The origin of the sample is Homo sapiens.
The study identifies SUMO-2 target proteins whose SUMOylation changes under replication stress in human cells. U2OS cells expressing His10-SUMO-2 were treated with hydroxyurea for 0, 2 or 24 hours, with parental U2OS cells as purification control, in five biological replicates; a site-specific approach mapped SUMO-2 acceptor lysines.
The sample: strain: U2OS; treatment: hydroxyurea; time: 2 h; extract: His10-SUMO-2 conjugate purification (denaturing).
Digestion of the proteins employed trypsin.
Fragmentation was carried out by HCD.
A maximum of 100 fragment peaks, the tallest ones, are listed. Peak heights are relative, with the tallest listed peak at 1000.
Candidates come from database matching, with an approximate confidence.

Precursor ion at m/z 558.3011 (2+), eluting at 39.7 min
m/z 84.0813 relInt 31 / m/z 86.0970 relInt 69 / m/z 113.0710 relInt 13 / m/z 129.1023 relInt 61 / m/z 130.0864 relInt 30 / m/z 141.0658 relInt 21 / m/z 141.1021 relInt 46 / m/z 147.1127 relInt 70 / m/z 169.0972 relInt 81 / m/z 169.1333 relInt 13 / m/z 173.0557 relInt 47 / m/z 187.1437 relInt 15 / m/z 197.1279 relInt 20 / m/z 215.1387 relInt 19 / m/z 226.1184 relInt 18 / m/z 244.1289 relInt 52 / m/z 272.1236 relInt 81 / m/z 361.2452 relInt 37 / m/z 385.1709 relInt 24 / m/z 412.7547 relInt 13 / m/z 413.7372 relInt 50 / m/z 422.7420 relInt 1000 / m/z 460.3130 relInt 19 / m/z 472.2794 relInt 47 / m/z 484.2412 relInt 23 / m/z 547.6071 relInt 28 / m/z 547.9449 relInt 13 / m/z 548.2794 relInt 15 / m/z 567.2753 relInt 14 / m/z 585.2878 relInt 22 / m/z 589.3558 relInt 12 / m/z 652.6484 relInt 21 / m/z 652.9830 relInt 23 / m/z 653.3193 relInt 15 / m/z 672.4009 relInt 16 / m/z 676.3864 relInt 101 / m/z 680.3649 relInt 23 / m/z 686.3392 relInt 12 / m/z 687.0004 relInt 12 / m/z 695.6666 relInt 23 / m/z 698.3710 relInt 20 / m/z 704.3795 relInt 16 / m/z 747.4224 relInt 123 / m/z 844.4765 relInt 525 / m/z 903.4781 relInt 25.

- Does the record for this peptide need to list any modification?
  None.

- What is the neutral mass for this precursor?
  The calculation (m/z − 1.00728) × 2 returns 1114.588 Da.

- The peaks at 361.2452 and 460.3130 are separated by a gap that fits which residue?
  The spacing comes out at 99.0678. That corresponds to valine (V), residue mass 99.0684.

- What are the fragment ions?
  84.0813 = immonium K-NH3, 86.0970 = immonium L/I, 129.1023 = y1-H2O, 130.0864 = y1-NH3, 141.1021 = internal PA-CO, 147.1127 = y1, 169.0972 = internal PA, 169.1333 = internal VP-CO, 173.0557 = b2, 187.1437 = internal TL-CO, 197.1279 = internal VP, 215.1387 = internal TL, 244.1289 = a3, 272.1236 = b3, 361.2452 = y3, 385.1709 = internal PASE, 413.7372 = y8-H2O²⁺, 422.7420 = y8²⁺, 460.3130 = y4, 472.2794 = y9²⁺, 484.2412 = internal PASEV, 585.2878 = internal PASEVT, 589.3558 = y5, 676.3864 = y6, 747.4224 = y7, 844.4765 = y8

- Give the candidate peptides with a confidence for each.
  GDVPASEVTLK
Confidence: almost certain, 99%